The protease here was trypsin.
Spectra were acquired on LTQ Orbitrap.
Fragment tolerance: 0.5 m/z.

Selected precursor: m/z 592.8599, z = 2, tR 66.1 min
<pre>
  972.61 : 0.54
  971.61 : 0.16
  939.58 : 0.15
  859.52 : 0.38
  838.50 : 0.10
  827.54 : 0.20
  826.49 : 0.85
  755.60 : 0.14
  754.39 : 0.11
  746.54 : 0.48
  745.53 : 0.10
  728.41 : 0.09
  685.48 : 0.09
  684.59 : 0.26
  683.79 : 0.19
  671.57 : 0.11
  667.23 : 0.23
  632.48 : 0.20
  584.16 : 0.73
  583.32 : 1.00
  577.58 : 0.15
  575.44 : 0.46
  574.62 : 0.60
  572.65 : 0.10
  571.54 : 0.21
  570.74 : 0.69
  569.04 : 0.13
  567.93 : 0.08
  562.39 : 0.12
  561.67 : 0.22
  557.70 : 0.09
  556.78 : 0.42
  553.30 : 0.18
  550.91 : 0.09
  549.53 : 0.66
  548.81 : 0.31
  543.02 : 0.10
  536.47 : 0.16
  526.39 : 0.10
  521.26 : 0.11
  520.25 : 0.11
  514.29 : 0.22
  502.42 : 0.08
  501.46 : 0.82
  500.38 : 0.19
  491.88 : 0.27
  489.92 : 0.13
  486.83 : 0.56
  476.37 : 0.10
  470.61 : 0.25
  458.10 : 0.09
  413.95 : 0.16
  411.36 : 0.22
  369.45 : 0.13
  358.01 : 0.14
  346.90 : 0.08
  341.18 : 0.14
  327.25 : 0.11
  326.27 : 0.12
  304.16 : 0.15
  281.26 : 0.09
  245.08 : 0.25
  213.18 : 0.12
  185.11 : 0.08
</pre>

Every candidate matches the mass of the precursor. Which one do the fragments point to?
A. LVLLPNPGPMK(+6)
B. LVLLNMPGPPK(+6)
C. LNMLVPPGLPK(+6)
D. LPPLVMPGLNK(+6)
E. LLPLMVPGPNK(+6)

(B)
In terms of matched b and y ions, the counts are 7 for A, 13 for B, 4 for C, 2 for D and 3 for E.

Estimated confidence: 99%
Annotation: b2 213.18; b3 326.27; a4 411.36; y9^2 486.83; y5 501.46; y5 iso1 502.42; b5-NH3 or y10^2 536.47; y6 632.48; b6 684.59; b6 iso1 685.48; y7 746.54; y8 859.52; y9 972.61